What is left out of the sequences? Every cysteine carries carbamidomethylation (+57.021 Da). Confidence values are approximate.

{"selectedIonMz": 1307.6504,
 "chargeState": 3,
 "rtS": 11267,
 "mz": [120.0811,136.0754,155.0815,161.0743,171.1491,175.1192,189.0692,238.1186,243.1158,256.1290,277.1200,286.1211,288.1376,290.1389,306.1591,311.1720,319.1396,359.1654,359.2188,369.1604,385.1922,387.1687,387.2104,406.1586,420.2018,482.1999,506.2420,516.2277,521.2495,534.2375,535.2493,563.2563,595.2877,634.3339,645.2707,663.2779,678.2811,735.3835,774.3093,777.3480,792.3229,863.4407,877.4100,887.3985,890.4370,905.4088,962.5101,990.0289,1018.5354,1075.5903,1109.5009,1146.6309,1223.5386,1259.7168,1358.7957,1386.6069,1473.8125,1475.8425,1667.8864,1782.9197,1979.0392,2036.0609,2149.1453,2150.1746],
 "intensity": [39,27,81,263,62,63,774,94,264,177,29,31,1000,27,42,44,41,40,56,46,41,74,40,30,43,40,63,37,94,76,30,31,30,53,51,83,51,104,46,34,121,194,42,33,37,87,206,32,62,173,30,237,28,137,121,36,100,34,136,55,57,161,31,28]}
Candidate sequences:
  GMVVPGTMFEELGFNYIGPVDGHDVIALVQTLTNMR (0.99)
Mods: none
Calculated monoisotopic mass: 3919.9311 Da
Mass error: -0.4 ppm
Bonds covered: 21 of 35
From protein: 1-deoxy-D-xylulose-5-phosphate synthase (dxs, B4EU31)
Position in protein: 235-270
Species: Proteus mirabilis
Peaks accounted for:
175.1192  y1
306.1591  y2
420.2018  y3
521.2495  y4
634.3339  y5
735.3835  y6
863.4407  y7
962.5101  y8
1075.5903  y9
1146.6309  y10
1259.7168  y11
1358.7957  y12
1473.8125  y13
1667.8864  y15
1782.9197  y16
1979.0392  y18
990.0289  y18++
2036.0609  y19
1018.5354  y19++
2149.1453  y20
189.0692  b2
288.1376  b3
387.2104  b4
161.0743  a2
155.0815  PG internal
238.1186  PGT-H2O internal
256.1290  PGT internal
277.1200  FE internal
319.1396  GFN internal
387.1687  PGTM internal
406.1586  FEE internal
482.1999  GFNY internal
534.2375  PGTMF internal
663.2779  PGTMFE internal
120.0811  imm. F
136.0754  imm. Y

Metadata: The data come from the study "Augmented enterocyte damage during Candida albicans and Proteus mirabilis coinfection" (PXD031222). The study covers Candida albicans and Proteus mirabilis HI4320. Sample conditions: strain: HI4320; medium: KBM cell culture medium; treatment: none (unconditioned medium); time: 5 h. The protease used was trypsin. MS/MS acquired on Q Exactive HF.